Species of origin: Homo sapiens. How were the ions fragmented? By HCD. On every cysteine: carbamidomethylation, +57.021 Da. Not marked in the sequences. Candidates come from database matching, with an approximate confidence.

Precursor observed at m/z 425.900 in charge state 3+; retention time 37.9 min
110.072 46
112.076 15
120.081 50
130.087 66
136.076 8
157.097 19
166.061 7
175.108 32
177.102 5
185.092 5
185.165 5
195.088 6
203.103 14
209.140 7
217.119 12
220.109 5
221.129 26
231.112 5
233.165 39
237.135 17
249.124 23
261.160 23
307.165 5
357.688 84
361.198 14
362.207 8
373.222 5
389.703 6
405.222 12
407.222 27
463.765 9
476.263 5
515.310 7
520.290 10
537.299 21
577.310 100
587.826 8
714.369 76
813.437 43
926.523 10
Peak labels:
ion	m/z
y2	217.12
y3	373.22
y4	520.29
y5	577.31
y6	714.37
y6++	357.69
y7	813.44
y7++	407.22
y8	926.52
y8++	463.77
y9++	537.30
y10++	587.83
b2	203.10
b2-H2O	185.09
a2	175.11
int HG	195.09
int VH-CO	209.14
int TF-CO	221.13
int TF-H2O	231.11
int FI-CO	233.17
int VH	237.14
int TF	249.12
int FI	261.16
int GFR	361.20
int TFI	362.21
Imm-H	110.07
Imm-F	120.08
Best hit: TTFIVHGFRPT (confidence 0.99)
Calculated mass: 1274.6772 Da
Intensity explained: 81%
Protein: Lipase member H (LIPH, Q8WWY8)
Order not fixed by the main ion series: P10-T11